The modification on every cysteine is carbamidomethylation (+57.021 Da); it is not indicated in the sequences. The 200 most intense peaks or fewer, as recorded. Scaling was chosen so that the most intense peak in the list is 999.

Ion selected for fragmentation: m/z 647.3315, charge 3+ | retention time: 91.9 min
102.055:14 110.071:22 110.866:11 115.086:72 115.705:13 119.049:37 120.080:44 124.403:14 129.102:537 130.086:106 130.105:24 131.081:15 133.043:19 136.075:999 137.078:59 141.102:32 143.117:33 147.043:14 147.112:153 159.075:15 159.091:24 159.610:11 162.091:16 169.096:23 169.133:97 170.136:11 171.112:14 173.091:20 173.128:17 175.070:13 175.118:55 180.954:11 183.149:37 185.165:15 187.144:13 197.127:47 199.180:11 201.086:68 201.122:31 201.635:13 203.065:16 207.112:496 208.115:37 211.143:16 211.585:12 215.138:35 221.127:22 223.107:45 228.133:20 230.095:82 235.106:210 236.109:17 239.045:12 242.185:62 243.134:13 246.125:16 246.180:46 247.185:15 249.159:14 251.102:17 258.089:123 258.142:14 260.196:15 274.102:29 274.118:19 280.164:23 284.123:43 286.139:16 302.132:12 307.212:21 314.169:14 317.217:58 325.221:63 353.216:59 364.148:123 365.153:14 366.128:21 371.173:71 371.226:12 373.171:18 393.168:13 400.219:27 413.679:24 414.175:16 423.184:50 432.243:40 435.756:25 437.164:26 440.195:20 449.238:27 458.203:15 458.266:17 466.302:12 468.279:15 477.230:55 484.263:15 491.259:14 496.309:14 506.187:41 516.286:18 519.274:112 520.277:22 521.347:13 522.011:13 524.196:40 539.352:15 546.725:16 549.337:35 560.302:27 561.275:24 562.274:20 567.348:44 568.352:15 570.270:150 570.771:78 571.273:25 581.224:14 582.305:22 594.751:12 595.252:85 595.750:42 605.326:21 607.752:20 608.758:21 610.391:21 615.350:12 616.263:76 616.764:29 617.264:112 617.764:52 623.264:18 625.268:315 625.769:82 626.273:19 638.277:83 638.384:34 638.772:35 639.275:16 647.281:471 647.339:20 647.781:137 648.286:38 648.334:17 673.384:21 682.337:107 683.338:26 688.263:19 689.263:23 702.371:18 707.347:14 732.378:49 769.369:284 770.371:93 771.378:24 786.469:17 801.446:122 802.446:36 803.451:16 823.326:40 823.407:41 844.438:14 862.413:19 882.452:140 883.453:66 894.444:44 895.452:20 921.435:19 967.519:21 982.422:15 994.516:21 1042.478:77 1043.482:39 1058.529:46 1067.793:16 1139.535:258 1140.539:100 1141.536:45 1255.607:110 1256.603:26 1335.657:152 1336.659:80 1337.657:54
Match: YAELKPVPCLSYSDAVK
Estimated probability: 99%
Precursor mass error: -1.8 ppm; Bonds covered: 14 of 16; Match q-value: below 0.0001
Identified fragments: imm. Y = 136.075, y1-18 = 129.102, a2 = 207.112, y7 = 769.369, y10 = 1139.535, b2 = 235.106, y1 = 147.112, y12 = 1335.657, y10^2+ = 570.270, y8 = 882.452, int PC = 258.089, b3 = 364.148, b7 = 801.446, y5 = 519.274, y6 = 682.337, y1-17 = 130.086, y10 M+1 = 1140.539, int PV-28 = 169.133, y7 M+1 = 770.371, int PC-28 = 230.095, y12 M+1 = 1336.659, y10^2+ M+1 = 570.771, y9 = 1042.478, int PCL = 371.173, int AE = 201.086, y8 M+1 = 883.453, int KPV = 325.221, int LK = 242.185, int ELK-18 = 353.216, imm. Y M+1 = 137.078, y3 = 317.217, b4 = 477.230, y12 M+2 = 1337.657, y13^2+ = 732.378, int PV = 197.127, b9 = 1058.529, y2 = 246.180, int SY-28 = 223.107, y10 M+2 = 1141.536, y4 = 432.243, y9 M+1 = 1043.482, a2 M+1 = 208.115, b7 M+1 = 802.446, int EL-28 = 215.138, int AV-28 = 143.117, int LS = 201.122, int SDA = 274.102, a4 = 449.238, int YSDA = 437.164, y6 M+1 = 683.338, y10^2+ M+2 = 571.273, y7 M+2 = 771.378, y1-18 M+1 = 130.105, y5 M+1 = 520.277, int YSD = 366.128, b5 = 605.326, int AE-28 = 173.091, imm. C(cam) = 133.043, int SDAV = 373.171, int LS-28 = 173.128, int SY = 251.102, b2 M+1 = 236.109, int SD = 203.065, int DAV = 286.139, b7 M+2 = 803.451, int ELKP = 468.279, int PCLS = 458.203, y2 M+1 = 247.185, int AV = 171.112, int AEL = 314.169, imm. E = 102.055, y15-18^2+ = 844.438, b3 M+1 = 365.153, int EL = 243.134, int SD-28 = 175.070, int ELK = 371.226, int PV-28 M+1 = 170.136

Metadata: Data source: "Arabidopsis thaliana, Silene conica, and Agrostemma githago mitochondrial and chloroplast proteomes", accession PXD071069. Sample conditions: organism: Arabidopsis thaliana; strain: Col-0; material: purified chloroplasts from rosette leaves; time: about 9 weeks after sowing; medium: potting mix, short day (10 h light); extract: PreOmics iST lysis, S-trap tryptic digest. Digested with trypsin. Spectra were recorded on Q Exactive HF using HCD fragmentation.